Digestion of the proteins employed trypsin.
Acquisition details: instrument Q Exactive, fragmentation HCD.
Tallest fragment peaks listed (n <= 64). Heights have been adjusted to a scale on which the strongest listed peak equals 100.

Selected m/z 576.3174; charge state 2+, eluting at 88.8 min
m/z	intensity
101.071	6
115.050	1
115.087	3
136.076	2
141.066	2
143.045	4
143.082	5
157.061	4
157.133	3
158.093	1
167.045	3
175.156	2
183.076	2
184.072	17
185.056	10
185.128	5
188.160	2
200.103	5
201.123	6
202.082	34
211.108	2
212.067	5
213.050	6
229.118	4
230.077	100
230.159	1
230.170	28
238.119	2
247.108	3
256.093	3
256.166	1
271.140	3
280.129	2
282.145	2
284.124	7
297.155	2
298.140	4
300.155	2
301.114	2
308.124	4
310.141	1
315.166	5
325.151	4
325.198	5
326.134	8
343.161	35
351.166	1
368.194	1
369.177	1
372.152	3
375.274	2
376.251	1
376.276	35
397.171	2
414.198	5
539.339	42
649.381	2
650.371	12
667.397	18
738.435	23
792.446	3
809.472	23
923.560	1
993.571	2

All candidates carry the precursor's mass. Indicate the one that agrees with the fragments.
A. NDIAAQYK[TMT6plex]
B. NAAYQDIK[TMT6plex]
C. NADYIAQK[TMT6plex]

Candidate A. Looking at matched b and y ions, we get 8 for A, 1 for B and 2 for C.

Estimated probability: 99%
Matched peaks: 376.28: y1, 539.34: y2, 667.40: y3, 738.44: y4, 809.47: y5, 230.08: b2, 343.16: b3, 414.20: b4, 650.37: y3-NH3, 792.45: y5-NH3, 212.07: b2-H2O, 213.05: b2-NH3, 325.15: b3-H2O, 326.13: b3-NH3, 397.17: b4-NH3, 202.08: a2, 315.17: a3, 115.09: internal-AA-CO, 143.08: internal-AA, 157.13: internal-IA-CO, 185.13: internal-IA, 200.10: internal-AQ, 201.12: internal-DI-CO, 229.12: internal-DI, 256.17: internal-IAA, 271.14: internal-AAQ, 300.16: internal-DIA, 101.07: imm Q, 136.08: imm Y, 230.17: cleaved tag